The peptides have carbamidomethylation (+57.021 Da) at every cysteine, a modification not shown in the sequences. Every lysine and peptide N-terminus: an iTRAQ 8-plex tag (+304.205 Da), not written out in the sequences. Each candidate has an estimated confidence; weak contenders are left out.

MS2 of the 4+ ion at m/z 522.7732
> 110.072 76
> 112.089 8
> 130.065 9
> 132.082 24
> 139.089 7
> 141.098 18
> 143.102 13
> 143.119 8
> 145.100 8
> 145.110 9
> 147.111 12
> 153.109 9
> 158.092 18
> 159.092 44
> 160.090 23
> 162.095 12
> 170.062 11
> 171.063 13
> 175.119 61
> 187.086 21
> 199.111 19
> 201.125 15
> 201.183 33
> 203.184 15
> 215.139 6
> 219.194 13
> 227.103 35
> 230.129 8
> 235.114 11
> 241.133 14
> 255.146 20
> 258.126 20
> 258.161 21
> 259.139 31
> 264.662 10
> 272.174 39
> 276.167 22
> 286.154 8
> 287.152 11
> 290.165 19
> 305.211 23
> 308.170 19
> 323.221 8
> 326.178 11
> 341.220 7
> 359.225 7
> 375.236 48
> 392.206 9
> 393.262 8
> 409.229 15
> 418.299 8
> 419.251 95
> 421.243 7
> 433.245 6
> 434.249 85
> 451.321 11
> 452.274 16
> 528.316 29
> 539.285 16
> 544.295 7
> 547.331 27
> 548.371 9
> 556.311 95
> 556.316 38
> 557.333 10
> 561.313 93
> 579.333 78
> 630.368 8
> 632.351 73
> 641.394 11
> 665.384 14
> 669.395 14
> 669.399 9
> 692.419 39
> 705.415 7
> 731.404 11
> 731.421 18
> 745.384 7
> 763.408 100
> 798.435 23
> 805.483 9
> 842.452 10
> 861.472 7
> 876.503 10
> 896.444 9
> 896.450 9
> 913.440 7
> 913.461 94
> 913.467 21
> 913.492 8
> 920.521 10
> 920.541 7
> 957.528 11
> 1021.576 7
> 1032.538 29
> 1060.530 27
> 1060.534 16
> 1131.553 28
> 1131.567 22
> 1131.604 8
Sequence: NHIEDFAPEVAWVTR [0.99]
Chemical formula: C88[13C]7H142N25[15N]O27
Calculated mass: 2087.0743 Da
Explained intensity: 40%
Source protein: Bifunctional glutamate/proline--tRNA ligase (Eprs1, Q8CGC7)
Precursor neutral mass: 2087.064 Da
Order not fixed by the main ion series: P8-E9
Peak annotations: 110.072 [imm(H)]; 158.092 [y1-NH3]; 159.092 [imm(W)]; 175.119 [y1]; 258.161 [y2-H2O]; 259.139 [y2-NH3]; 276.167 [y2]; 305.211 [tag ion]; 308.170 [y5-NH3 2+]; 375.236 [y3]; 419.251 [b1]; 528.316 [a2]; 539.285 [b2-NH3]; 544.295 [y4-NH3]; 556.316 [b2]; 561.313 [y4]; 632.351 [y5]; 641.394 [a3]; 669.399 [b3]; 731.421 [y6]; 798.435 [b4]; 842.452 [y7-H2O]; 896.444 [b5-NH3]; 913.467 [b5]; 957.528 [y8]; 1032.538 [a6]; 1060.534 [b6]; 1131.567 [b7]
Probable second peptide in the scan: ELTDLLGLHPR, 3+, precursor 523.31. Ions: 272.174 [y2]; 409.229 [y3]; 579.333 [y5]; 692.419 [y6]; 763.408 [b4]; 876.503 [b5]; 1021.576 [y9]

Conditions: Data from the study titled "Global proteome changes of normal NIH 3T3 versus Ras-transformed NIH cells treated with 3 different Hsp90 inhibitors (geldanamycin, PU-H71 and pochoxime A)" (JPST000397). The specimen is from Mus musculus. An isogenic pair of normal and Ras-transformed NIH-3T3 mouse fibroblasts was used to test how three chemically different Hsp90 inhibitors (geldanamycin, PU-H71, pochoxime A) change the proteome, and whether transformed cells are more sensitive. Cells were treated at IC25 doses or with DMSO for 24 h, and the eight conditions were multiplexed with iTRAQ 8-plex in three biological experiments, each fractionated before LC-MS/MS. Experimental condition: material: cultured fibroblast cells; time: 24 h treatment; medium: DMEM with 10% fetal bovine serum; mixed in run: normal NIH-3T3 and Ras-transformed NIH-3T3 cells treated with vehicle (DMSO), geldanamycin, PU-H71 or pochoxime A. Cleaved with trypsin. Source instrument: TripleTOF 5600.